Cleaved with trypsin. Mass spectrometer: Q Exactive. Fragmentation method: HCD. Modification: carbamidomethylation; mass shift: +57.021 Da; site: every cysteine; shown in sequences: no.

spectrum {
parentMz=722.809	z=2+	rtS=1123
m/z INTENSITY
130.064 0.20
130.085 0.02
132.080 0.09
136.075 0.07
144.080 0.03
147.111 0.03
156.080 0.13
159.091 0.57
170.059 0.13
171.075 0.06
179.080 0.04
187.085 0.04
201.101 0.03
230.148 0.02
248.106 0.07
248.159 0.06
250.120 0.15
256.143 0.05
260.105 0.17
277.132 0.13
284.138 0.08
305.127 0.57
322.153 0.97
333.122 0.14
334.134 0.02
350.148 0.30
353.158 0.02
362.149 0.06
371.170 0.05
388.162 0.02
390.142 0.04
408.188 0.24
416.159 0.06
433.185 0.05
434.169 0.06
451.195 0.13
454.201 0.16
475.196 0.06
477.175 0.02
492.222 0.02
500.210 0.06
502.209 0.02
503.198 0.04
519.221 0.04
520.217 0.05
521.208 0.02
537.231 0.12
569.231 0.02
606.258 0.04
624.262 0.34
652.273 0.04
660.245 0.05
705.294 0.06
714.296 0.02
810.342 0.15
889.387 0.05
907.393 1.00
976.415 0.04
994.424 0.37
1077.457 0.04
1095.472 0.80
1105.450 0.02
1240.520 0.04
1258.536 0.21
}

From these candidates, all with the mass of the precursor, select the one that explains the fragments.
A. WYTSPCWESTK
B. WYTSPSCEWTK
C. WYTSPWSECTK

Answer: C (WYTSPWSECTK).

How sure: 0.99
Peak labels:
130.09: y1-NH3
136.08: immonium Y
147.11: y1
159.09: immonium W
230.15: y2-H2O
248.16: y2
256.14: PW-CO internal
284.14: PW internal
322.15: a2
350.15: b2
353.16: SPW-H2O internal
371.17: SPW internal
408.19: y3
433.19: b3-H2O
451.20: b3
454.20: y7(2+)
500.21: PWSE internal
519.22: y4-H2O
520.22: b4-H2O
537.23: y4
624.26: y5
660.25: PWSEC internal
714.30: precursor-NH3(2+)
810.34: y6
889.39: y7-H2O
907.39: y7
976.42: y8-H2O
994.42: y8
1077.46: y9-H2O
1095.47: y9
1240.52: y10-H2O
1258.54: y10